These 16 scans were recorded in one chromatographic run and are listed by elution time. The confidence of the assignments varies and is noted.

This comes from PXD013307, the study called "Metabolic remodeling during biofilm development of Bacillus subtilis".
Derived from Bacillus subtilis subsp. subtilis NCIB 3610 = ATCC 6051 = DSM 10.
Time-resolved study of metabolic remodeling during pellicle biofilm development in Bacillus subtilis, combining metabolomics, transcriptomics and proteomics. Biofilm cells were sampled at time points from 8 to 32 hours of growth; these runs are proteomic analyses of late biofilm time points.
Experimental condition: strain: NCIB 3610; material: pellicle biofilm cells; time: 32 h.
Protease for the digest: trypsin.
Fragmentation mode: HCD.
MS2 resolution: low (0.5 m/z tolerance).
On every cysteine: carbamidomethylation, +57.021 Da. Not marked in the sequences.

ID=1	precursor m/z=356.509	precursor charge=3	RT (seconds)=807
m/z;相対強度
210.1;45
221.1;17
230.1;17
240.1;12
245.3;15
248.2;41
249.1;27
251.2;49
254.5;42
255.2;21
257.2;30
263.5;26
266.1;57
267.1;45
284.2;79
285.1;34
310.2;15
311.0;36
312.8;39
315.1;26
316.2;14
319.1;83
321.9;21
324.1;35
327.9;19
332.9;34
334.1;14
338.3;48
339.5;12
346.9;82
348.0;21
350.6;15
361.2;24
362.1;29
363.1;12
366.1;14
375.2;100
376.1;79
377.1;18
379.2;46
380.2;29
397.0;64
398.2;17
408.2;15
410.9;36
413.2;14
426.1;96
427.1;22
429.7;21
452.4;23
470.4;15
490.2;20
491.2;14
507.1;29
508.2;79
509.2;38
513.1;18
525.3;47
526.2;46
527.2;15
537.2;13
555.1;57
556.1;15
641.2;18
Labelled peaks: {"y2": 248.2, "y3": 319.1, "y4": 376.1, "y5": 513.1, "y5^2": 257.2, "y6^2": 321.9, "y7^2": 379.2, "y9^2": 470.4, "b3": 311.0, "b4": 426.1, "b5": 555.1, "b6^2": 346.9, "b7^2": 375.2, "b8^2": 410.9, "y2-H2O": 230.1, "y4+i": 377.1, "b4+i": 427.1, "b5+i": 556.1}
Leading candidate: QVT(-18.01)DEHGATK (prob. 0.60) or QVTDE(-18.01)HGATK (prob. 0.15) or QVTD(-18.01)EHGATK (prob. 0.10) or another sequence or form (prob. 0.15)
The peaks do not settle the modification site.

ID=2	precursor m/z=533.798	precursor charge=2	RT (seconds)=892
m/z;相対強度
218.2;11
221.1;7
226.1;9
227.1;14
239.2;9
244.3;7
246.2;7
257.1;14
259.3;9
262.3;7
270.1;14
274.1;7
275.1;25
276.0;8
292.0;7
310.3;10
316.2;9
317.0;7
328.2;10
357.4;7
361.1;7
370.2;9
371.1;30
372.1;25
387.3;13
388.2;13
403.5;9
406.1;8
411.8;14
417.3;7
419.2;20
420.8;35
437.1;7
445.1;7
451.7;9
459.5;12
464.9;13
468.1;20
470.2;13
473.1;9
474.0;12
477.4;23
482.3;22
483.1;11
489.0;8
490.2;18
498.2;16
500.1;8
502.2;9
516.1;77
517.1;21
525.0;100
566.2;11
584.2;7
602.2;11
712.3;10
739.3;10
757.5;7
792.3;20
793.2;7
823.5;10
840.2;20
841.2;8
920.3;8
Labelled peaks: none
Leading candidate: unassigned

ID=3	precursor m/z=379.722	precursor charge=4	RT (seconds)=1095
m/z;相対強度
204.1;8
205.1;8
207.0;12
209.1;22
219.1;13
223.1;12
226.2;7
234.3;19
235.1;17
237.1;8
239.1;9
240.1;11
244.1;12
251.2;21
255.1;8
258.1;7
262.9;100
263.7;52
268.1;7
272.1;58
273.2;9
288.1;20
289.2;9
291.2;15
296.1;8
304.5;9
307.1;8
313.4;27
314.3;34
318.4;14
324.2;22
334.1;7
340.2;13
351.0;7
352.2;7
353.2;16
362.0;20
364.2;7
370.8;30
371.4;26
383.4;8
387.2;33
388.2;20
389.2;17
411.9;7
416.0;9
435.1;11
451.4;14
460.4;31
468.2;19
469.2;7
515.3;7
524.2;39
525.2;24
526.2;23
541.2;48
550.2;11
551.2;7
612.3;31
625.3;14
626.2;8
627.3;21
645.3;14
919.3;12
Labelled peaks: none
Leading candidate: no confident match

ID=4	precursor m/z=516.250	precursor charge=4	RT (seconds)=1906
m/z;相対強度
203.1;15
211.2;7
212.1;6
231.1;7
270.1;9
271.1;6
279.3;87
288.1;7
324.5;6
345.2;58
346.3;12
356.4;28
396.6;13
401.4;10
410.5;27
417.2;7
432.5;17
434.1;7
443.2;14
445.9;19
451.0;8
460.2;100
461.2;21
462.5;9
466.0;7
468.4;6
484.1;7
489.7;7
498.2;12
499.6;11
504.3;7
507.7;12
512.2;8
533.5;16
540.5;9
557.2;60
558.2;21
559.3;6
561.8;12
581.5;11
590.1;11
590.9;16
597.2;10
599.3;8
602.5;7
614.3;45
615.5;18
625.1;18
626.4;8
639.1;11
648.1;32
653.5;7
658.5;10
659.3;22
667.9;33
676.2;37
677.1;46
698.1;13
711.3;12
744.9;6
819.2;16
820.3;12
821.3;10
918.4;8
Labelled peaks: {"y3": 345.2, "y4": 460.2, "y5": 557.2, "y5^2": 279.3, "y6": 614.3, "y7": 711.3, "b5": 512.2, "b6": 625.1, "b8": 819.2, "b9": 918.4, "b10^2": 533.5, "b11^2": 590.1, "b12^2": 648.1, "b13^2": 676.2, "a5": 484.1, "y2-H2O or b3-H2O": 270.1, "y6-NH3 or a6": 597.2, "y4+i": 461.2, "y5+i": 558.2}
Leading candidate: TADSHLGHVFNDGPGPN(+0.98)GLR (prob. 0.95)
Bond coverage: 12 of 19; From protein: Peptide methionine sulfoxide reductase MsrB (msrB, P54155); Species: Bacillus subtilis

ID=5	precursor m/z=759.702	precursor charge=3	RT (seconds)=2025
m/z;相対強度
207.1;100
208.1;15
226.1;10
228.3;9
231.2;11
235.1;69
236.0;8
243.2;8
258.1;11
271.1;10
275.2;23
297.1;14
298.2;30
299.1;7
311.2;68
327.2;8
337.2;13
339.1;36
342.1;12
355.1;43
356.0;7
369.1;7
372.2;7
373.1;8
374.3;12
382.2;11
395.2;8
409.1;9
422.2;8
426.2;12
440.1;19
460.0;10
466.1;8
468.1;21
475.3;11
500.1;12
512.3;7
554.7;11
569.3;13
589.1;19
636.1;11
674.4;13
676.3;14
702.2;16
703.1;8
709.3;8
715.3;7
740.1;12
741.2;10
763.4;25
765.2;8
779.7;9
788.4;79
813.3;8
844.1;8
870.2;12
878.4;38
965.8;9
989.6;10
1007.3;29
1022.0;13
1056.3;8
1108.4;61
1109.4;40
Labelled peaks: {"y2": 275.2, "y3": 374.3, "y4": 475.3, "y5": 589.1, "y6": 676.3, "y6^2": 339.1, "y7": 763.4, "y7^2": 382.2, "y8": 878.4, "y9": 1007.3, "y10": 1108.4, "y10^2": 554.7, "y14^2": 740.1, "y15^2": 788.4, "y16^2": 844.1, "y19^2": 965.8, "y20^2": 1022.0, "b2": 235.1, "b7": 702.2, "b9": 870.2, "b11": 1056.3, "b13^2": 636.1, "y2-NH3": 258.1, "a2": 207.1, "b7+i": 703.1, "y10+i": 1109.4}
Leading candidate: YALDGAE(-18.01)PAEGITEDSSNTVKK (prob. 0.55) or YALD(-18.01)GAEPAEGITEDSSNTVKK (prob. 0.30) or another sequence or form (prob. 0.15)
The peaks do not settle the modification site.
From protein: Phosphate-binding protein PstS (pstS, P46338); Species: Bacillus subtilis

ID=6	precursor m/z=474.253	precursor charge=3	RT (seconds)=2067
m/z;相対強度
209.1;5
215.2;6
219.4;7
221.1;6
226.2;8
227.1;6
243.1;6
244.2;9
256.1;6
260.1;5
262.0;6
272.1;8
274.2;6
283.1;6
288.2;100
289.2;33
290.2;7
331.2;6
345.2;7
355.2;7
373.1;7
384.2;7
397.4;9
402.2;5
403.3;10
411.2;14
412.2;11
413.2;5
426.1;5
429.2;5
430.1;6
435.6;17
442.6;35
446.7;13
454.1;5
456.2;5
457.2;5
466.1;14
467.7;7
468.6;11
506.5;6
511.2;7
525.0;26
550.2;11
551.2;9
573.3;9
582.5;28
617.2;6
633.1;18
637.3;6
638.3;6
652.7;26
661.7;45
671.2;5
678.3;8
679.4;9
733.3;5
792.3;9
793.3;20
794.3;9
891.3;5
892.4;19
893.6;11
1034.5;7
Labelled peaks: {"y2": 288.2, "y3": 403.3, "y4": 550.2, "y5": 678.3, "y6": 793.3, "y6^2": 397.4, "y7": 892.4, "y7^2": 446.7, "y9^2": 525.0, "y10^2": 582.5, "y11^2": 633.1, "y12^2": 661.7, "b4": 373.1, "b5": 430.1, "y10-H2O^2": 573.3, "b4-H2O": 355.2, "b6-H2O": 511.2, "y6+i": 794.3}
Leading candidate: VGTDGVVN(+0.98)KFDIR (prob. 0.90)
Bond coverage: 11 of 12; From protein: S-ribosylhomocysteine lyase (luxS, O34667); Species: Bacillus subtilis

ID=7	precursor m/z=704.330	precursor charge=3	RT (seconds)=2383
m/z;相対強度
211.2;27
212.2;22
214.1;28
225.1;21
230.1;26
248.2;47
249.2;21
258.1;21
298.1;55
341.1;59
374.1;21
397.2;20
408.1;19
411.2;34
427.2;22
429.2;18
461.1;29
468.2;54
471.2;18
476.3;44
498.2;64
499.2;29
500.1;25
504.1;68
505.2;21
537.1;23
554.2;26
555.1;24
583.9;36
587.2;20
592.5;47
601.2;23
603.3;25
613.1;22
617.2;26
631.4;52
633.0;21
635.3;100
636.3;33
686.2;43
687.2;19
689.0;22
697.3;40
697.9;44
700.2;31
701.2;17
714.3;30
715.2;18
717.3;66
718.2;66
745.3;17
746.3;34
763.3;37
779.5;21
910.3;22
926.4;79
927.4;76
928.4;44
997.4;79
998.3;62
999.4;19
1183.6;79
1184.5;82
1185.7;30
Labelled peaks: {"y2": 248.2, "y3": 411.2, "y4": 498.2, "y5": 635.3, "y6": 763.3, "y7": 926.4, "y8": 997.4, "y9": 1183.6, "y9^2": 592.5, "y11^2": 697.3, "y2-H2O": 230.1, "y5-H2O": 617.2, "y6-H2O": 745.3, "b6-H2O": 537.1, "b7-H2O": 700.2, "b5-H2O or b8^2": 408.1, "y5+i": 636.3, "b7-H2O+i": 701.2, "y8+i": 998.3}
Leading candidate: N(-17.03)VATGEYPIWAYQHSYTK (prob. 0.30) or another sequence or form (prob. 0.70)

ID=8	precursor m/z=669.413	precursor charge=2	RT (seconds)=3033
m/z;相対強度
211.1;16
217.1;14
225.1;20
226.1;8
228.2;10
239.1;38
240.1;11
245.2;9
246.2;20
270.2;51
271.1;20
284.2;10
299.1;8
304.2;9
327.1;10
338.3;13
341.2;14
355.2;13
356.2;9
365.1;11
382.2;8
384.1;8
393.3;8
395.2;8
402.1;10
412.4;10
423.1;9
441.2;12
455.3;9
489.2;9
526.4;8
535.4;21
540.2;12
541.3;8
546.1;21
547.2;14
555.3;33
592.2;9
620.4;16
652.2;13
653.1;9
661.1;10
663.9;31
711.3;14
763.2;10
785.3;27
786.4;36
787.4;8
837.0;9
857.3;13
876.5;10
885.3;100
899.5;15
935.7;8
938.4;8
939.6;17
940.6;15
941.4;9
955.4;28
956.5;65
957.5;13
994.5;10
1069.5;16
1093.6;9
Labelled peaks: {"y2": 246.2, "y4": 402.1, "y5": 489.2, "y6": 546.1, "y9": 785.3, "y9^2": 393.3, "y11": 955.4, "b3": 270.2, "y3-H2O": 327.1, "y8-NH3": 711.3, "y11-NH3": 938.4, "b4-H2O": 365.1, "b7-H2O": 592.2, "a4": 355.2, "y4-H2O or y9-H2O^2": 384.1}
Leading candidate: VGLLGLGT(-18.01)VGSGVVK (prob. 0.70) or another sequence or form (prob. 0.30)

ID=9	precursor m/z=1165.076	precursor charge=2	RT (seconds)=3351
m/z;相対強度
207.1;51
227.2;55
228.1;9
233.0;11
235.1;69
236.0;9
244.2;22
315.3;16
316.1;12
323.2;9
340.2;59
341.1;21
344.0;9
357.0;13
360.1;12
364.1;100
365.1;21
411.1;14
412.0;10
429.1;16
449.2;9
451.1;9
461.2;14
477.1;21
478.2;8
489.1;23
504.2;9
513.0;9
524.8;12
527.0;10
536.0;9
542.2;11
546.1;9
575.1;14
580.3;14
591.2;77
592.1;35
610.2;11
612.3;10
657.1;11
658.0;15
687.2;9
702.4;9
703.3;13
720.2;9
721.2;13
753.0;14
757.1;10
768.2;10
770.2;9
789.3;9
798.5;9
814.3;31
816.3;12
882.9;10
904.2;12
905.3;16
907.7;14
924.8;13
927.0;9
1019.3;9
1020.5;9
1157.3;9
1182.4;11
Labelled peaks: {"y2": 244.2, "y3": 357.0, "y5": 591.2, "y6": 720.2, "y8": 904.2, "y9": 1019.3, "y10": 1182.4, "y14^2": 814.3, "y16^2": 927.0, "b2": 235.1, "b3": 364.1, "b4": 477.1, "b6": 703.3, "b7": 816.3, "y3-NH3": 340.2, "y6-H2O": 702.4, "b7-H2O": 798.5, "a2": 207.1, "a4": 449.2, "b3+i": 365.1, "b4+i": 478.2, "y5+i": 592.1}
Leading candidate: AYELPELPYAYDALEPHID(-18.01)K (prob. 0.85) or another sequence or form (prob. 0.15)
Bond coverage: 12 of 19; From protein: Superoxide dismutase [Mn] (sodA, P54375); Species: Bacillus subtilis

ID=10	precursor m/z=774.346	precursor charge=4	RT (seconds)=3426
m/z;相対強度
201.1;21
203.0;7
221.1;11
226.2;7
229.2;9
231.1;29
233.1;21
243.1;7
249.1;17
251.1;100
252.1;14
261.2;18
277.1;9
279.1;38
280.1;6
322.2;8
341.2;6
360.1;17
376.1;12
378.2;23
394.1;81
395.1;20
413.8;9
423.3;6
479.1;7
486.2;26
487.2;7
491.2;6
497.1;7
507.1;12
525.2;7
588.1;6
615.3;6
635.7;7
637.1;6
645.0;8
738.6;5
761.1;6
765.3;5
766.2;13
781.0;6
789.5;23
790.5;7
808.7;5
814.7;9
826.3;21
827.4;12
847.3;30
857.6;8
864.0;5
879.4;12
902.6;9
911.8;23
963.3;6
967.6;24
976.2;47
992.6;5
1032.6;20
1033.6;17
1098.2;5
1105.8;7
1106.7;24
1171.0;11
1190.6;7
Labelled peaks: {"y2": 261.2, "y4": 486.2, "y5": 615.3, "y7": 826.3, "y7^2": 413.8, "y8": 963.3, "y10^2": 635.7, "y12^2": 761.1, "y15^2": 911.8, "y16^2": 976.2, "y17^2": 1032.6, "y19^2": 1171.0, "y20^3": 814.7, "b2": 279.1, "b3": 394.1, "b4": 507.1, "b6^2": 378.2, "y2-H2O": 243.1, "b3-H2O": 376.1, "a2": 251.1, "y13^2 or b19^3": 789.5, "y14^2 or b14-H2O^2": 847.3, "b3+i": 395.1, "y4+i": 487.2, "y7+i": 827.4}
Leading candidate: DYDIFTEFIEEN(+0.98)GHIFCHPNEPQNK (prob. 0.95)
Bond coverage: 15 of 24; From protein: Uncharacterized protein YfmG (yfmG, O34722); Species: Bacillus subtilis

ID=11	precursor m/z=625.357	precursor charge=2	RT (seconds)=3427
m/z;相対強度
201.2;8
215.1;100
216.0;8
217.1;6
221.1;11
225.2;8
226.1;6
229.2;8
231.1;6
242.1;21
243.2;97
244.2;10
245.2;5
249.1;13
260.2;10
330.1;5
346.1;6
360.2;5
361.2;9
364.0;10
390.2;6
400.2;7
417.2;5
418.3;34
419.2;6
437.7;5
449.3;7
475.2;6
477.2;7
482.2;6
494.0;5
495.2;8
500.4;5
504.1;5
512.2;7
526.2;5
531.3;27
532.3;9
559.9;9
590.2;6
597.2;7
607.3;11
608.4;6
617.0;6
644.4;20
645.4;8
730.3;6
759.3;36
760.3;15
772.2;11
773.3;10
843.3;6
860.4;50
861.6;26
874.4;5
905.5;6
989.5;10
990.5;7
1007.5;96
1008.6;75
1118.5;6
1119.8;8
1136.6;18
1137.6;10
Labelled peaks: {"y2": 260.2, "y3": 361.2, "y4": 418.3, "y5": 531.3, "y6": 644.4, "y7": 759.3, "y8": 860.4, "y9": 1007.5, "y10": 1136.6, "b2": 243.2, "b3": 390.2, "y2-H2O": 242.1, "y4-H2O": 400.2, "y9-H2O": 989.5, "y9-H2O^2": 495.2, "y10-H2O": 1118.5, "y10-H2O^2": 559.9, "b2-H2O": 225.2, "a2": 215.1, "y4+i": 419.2, "y5+i": 532.3, "y6+i": 645.4, "y7+i": 760.3, "y8+i": 861.6, "y9+i": 1008.6, "y10+i": 1137.6}
Leading candidate: LQ(+0.98)FTDILGTIK (prob. 0.95)
Bond coverage: 9 of 10; From protein: Glutamine synthetase (glnA, P12425); Species: Bacillus subtilis

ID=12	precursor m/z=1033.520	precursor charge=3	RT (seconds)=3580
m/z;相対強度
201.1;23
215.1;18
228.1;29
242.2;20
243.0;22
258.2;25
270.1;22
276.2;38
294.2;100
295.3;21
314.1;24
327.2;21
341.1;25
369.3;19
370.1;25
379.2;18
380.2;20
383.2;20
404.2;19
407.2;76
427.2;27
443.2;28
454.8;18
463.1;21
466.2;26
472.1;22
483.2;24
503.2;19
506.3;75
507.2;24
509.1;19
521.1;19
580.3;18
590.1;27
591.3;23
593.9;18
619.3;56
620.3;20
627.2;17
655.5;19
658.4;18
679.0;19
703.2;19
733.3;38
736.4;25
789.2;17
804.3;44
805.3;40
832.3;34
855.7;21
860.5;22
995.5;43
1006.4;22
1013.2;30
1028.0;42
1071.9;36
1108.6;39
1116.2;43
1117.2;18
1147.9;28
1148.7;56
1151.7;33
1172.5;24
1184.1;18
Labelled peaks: {"y7^2": 427.2, "y10": 1172.5, "y11^2": 655.5, "y18^2": 1013.2, "y21^2": 1147.9, "b3": 294.2, "b4": 407.2, "b5": 506.3, "b6": 619.3, "b7": 733.3, "b8": 804.3, "b10^2": 509.1, "a4": 379.2, "b5+i": 507.2, "b6+i": 620.3}
Leading candidate: HGVIVINAPN(+0.98)GNTISTAEHTFAMISSLM(+15.99)R (prob. 0.45) or HGVIVINAPN(+0.98)GNTISTAEHTFAM(+15.99)ISSLMR (prob. 0.20) or HGVIVINAPNGN(+0.98)TISTAEHTFAMISSLM(+15.99)R (prob. 0.10) or another sequence or form (prob. 0.25)
The peaks do not settle the modification site.

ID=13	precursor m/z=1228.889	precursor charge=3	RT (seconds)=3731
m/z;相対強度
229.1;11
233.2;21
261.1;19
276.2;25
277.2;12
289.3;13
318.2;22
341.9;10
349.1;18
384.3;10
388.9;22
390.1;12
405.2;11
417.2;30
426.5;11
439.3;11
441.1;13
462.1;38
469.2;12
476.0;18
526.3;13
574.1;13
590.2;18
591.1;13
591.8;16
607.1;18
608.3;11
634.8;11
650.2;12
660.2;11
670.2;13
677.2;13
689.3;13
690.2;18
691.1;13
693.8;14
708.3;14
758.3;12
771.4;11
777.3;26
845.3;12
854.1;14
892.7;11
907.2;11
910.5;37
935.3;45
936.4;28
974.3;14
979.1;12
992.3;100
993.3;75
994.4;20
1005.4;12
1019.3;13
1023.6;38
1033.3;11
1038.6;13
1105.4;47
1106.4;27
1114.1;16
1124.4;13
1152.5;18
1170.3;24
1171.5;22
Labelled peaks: {"y2": 276.2, "y3": 462.1, "y5": 777.3, "y7": 935.3, "y8": 992.3, "y9": 1105.4, "y17^2": 979.1, "b5": 607.1, "b6": 708.3, "b8": 910.5, "b9": 1023.6, "b10": 1170.3, "b11^2": 650.2, "b18^2": 1038.6, "y4-NH3": 574.1, "b5-NH3": 590.2, "b6-H2O": 690.2, "b9-H2O": 1005.4, "b10-H2O": 1152.5, "y7+i": 936.4, "y8+i": 993.3, "y9+i": 1106.4}
Leading candidate: ELNHLTSDIFEQN(+0.98)GESPYGVCGMIGGTWEWTR (prob. 0.35) or another sequence or form (prob. 0.65)

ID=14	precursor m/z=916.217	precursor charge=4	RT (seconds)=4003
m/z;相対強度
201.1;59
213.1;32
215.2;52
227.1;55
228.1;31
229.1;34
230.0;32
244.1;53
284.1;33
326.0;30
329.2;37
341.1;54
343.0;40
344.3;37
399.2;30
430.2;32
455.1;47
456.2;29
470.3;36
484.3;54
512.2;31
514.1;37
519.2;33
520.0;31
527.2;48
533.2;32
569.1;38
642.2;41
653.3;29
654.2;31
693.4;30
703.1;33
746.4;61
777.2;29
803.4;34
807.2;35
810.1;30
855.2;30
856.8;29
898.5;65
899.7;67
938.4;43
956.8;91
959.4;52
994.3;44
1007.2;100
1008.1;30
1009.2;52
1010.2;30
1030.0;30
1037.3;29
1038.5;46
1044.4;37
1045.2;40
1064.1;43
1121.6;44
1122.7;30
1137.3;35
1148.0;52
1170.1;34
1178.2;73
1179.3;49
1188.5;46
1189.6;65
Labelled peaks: {"y3": 341.1, "y5": 527.2, "y6": 642.2, "y17^2": 956.8, "y18^2": 1007.2, "y21^2": 1178.2, "b5": 484.3, "b9": 938.4, "b10": 1037.3, "b22^2": 1148.0}
Leading candidate: AALNNPEVEVVAVNDLTDANMLAHLLQYDSVHGK isolated at M+1 (prob. 0.55) or AALNNPEVEVVAVNDLTDAN(+0.98)MLAHLLQYDSVHGK (prob. 0.15) or AALNNPEVEVVAVNDLTDANMLAHLLQ(+0.98)YDSVHGK (prob. 0.15) or another sequence or form (prob. 0.15)
From protein: Glyceraldehyde-3-phosphate dehydrogenase 1 (gapA, P09124); Species: Bacillus subtilis

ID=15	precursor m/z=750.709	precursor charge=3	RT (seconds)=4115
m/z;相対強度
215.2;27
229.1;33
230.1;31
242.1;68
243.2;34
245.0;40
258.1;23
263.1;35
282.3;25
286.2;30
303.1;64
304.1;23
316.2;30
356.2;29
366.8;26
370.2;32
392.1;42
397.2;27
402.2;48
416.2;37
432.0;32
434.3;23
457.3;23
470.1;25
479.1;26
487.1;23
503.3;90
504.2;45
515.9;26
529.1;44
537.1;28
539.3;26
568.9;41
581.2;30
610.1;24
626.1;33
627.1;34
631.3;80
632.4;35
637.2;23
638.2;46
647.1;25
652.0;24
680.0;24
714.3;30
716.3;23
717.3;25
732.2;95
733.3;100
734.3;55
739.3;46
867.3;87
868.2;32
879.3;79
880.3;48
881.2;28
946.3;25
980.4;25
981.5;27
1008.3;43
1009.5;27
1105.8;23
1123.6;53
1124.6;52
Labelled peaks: {"y2": 303.1, "y3": 402.2, "y4": 503.3, "y5": 631.3, "y5^2": 316.2, "y6": 732.2, "y6^2": 366.8, "y7": 879.3, "y8": 1008.3, "y9": 1123.6, "b2": 242.1, "b5": 529.1, "b6": 626.1, "b7": 739.3, "b9": 867.3, "b9^2": 434.3, "b10": 980.4, "b4-NH3": 397.2, "y5+i": 632.4, "b9+i": 868.2, "y7+i": 880.3, "y8+i": 1009.5}
Leading candidate: IQN(+0.98)GDPIAGLFDEFTQTVQR (prob. 0.85) or IQ(+0.98)NGDPIAGLFDEFTQTVQR (prob. 0.05)
The peaks do not settle the modification site.
Bond coverage: 14 of 19; From protein: Probable spore germination lipoprotein YhcN (yhcN, P54598); Species: Bacillus subtilis

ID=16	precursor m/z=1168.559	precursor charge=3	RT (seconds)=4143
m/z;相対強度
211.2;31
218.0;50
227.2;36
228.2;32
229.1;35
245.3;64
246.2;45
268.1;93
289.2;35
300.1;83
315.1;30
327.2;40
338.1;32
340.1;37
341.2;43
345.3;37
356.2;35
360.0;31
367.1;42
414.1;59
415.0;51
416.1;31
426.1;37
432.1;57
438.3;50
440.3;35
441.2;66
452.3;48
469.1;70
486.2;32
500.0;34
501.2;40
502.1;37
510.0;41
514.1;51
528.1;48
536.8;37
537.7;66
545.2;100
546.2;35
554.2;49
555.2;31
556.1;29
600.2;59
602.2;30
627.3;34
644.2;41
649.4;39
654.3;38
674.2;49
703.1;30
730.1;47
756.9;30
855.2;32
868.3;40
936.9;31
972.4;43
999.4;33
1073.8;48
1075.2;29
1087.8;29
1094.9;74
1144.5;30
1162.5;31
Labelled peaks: {"y5": 674.2, "y7": 868.3, "y9": 1162.5, "b3": 300.1, "b4": 414.1, "b5": 545.2, "b6": 644.2, "b10": 972.4, "y9-H2O or y19^2": 1144.5, "b5+i": 546.2}
Leading candidate: DAINMVEAGADEVPEEIMLEAIM(+15.99)FGHEEIKR isolated at M+1 (prob. 0.55) or DAIN(+0.98)MVEAGADEVPEEIMLEAIM(+15.99)FGHEEIKR (prob. 0.20) or DAINMVEAGADEVPEEIM(+15.99)LEAIMFGHEEIKR isolated at M+1 (prob. 0.15)
From protein: Polyribonucleotide nucleotidyltransferase (pnp, P50849); Species: Bacillus subtilis